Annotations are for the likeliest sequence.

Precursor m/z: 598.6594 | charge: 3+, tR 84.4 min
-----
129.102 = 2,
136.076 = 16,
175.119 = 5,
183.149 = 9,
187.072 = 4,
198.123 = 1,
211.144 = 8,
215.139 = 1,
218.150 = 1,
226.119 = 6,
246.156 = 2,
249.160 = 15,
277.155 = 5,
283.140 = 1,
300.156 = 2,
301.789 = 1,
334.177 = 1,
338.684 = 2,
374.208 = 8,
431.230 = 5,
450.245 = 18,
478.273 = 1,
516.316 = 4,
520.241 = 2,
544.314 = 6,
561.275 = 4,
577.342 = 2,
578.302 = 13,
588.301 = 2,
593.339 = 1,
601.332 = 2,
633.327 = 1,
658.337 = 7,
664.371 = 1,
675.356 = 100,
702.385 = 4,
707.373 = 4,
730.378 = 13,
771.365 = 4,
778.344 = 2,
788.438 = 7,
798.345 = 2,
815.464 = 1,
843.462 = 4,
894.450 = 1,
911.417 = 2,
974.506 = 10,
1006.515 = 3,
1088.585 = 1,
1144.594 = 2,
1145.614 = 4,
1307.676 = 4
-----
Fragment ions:
y1	175.12
y2	246.16
y4	450.25
y5	578.30
y6	675.36
y7	788.44
y9	974.51
y11	1144.59
y12	1307.68
b2	277.16
b3	374.21
b6	707.37
b9	1006.52
y5-NH3	561.28
y6-NH3	658.34
a2	249.16
internal PL-CO	183.15
internal GE	187.07
internal PQ-CO	198.12
internal PL	211.14
internal PQ	226.12
internal PQG	283.14
internal LGE	300.16
internal LYG	334.18
internal PLYG	431.23
internal PLYGL	544.31
internal PLYGLG	601.33
Imm-Y	136.08
Match: IYPLYGLGELPQGFAR [firm, 99%]
Modifications: none
Precursor mass error: +2.9 ppm
Explained intensity: 82%
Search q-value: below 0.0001
Protein match: Rab GDP dissociation inhibitor (SMACR_01701, A0A8S9A132)
Position in protein: 237-252
Organism: Sordaria macrospora
Neutral mass: 1792.956 Da
Stretches of unproven order: I1-Y2, G8-E9, G13-F14

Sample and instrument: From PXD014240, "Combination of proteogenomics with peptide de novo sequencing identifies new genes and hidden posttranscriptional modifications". Species sampled: Sordaria macrospora. Experimental condition: strain: R19027 (wild type); genotype: wild type; genome: PRJNA391581; material: mycelium; time: 7 days; medium: BMM liquid medium; method: trypsin digestion, pH 8. Peptides were produced with trypsin as the protease.